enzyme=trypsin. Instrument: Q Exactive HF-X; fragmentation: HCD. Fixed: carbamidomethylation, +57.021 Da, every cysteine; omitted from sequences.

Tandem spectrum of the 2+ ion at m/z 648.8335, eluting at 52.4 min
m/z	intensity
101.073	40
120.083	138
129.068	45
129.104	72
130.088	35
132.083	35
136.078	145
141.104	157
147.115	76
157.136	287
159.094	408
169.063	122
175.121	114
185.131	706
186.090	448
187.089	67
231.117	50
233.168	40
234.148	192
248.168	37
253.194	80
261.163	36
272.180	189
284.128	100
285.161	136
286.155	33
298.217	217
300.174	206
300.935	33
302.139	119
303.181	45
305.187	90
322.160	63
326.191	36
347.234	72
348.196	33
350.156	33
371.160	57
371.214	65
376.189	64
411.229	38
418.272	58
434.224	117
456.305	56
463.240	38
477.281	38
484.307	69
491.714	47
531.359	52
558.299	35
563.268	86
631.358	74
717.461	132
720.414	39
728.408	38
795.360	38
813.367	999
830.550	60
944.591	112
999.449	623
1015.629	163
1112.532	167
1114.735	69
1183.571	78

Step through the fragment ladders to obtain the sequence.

Precursor m/z 648.8335, charge 2+, neutral mass 1295.652 Da.

y ladder (C-terminus first), start = water + proton (19.018):
y1 175.121: +156.103 = R
y2 303.181: +128.060 = Q
y3 434.224: +131.043 = M
y4 563.268: +129.044 = E
y6 813.367: +250.099 = maybe S + Y; order not shown
y7 999.449: +186.082 = W
y8 1112.532: +113.083 = L/I
y9 1183.571: +71.039 = A
Between the last y ion and the whole peptide (MH+): 113.09 = L/I

b ions read from the N-terminal end; the starting point is a proton (1.007):
b2 185.131: +184.124 = maybe A + L/I; order not shown
b3 298.217: +113.086 = L/I

Together the steps give LALW[250.099 Da]EMQR, with each open stretch written as its mass. Mass does not tell L from I, so L stands for either.

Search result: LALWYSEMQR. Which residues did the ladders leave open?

250.099: YS, 250.095 by calculation
Total: 1295.633 Da calculated, 1295.652 Da from the precursor.

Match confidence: 99%
Peak labels: [(175.121, "y1"), (303.181, "y2"), (434.224, "y3"), (563.268, "y4"), (813.367, "y6"), (999.449, "y7"), (1112.532, "y8"), (1183.571, "y9"), (185.131, "b2"), (298.217, "b3"), (286.155, "y2-NH3"), (795.360, "y6-H2O"), (491.714, "y7-NH3++"), (157.136, "a2"), (272.180, "LW-CO internal"), (300.174, "LW internal"), (322.160, "WY-CO internal"), (350.156, "WY internal"), (371.214, "ALW internal"), (463.240, "LWY internal"), (101.073, "immonium Q"), (136.078, "immonium Y"), (159.094, "immonium W")]